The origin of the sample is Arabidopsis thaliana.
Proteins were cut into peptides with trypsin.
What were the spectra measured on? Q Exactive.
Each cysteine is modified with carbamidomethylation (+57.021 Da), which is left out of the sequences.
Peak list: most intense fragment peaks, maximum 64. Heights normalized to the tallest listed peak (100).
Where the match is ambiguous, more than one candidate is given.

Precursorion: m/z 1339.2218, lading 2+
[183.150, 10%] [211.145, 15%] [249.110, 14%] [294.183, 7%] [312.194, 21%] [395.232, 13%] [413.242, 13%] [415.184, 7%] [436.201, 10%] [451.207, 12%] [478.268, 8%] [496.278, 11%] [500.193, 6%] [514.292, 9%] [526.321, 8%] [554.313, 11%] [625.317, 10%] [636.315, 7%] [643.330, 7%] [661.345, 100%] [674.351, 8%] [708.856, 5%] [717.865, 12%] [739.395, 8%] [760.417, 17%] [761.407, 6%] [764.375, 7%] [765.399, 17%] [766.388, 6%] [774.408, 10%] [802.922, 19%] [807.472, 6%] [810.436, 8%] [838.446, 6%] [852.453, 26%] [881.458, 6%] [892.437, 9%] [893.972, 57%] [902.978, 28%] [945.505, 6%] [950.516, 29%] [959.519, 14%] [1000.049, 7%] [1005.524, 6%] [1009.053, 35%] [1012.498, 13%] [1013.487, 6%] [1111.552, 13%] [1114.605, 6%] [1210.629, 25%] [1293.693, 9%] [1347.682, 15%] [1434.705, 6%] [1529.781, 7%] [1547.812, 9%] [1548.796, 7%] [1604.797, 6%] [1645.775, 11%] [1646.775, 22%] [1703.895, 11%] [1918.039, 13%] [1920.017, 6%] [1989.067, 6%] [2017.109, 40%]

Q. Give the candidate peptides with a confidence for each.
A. IVGFHGQASDVVHSIGVTIVPITTTE (confident)

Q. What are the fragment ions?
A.
internal-PI-CO: 183.150
internal-PI: 211.145
y(2): 249.110
internal-PIT-H2O: 294.183
internal-PIT: 312.194
internal-PITT: 413.242
y(4): 451.207
internal-PITTT: 514.292
a(5): 526.321
b(5): 554.313
y(6)-H2O: 643.330
y(6): 661.345
b(13)++: 674.351
b(14)-H2O++: 708.856
b(14)++: 717.865
b(7): 739.395
y(7): 760.417
b(15)-H2O++: 765.399
b(15)++: 774.408
b(16)++: 802.922
b(8): 810.436
b(17)++: 852.453
b(18)-H2O++: 893.972
b(18)++: 902.978
b(19)-H2O++: 950.516
b(19)++: 959.519
b(20)-H2O++: 1000.049
b(20)++: 1009.053
b(10): 1012.498
b(11): 1111.552
b(12): 1210.629
b(13): 1347.682
b(14): 1434.705
b(15)-H2O: 1529.781
b(15): 1547.812
b(17): 1703.895
b(19): 1918.039
b(20): 2017.109

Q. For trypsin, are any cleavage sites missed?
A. Count: 0.

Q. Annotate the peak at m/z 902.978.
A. m/z 902.978 corresponds to b(18)++, i.e. the first 18 residues (IVGFHGQASDVVHSIGVT), charge 2+.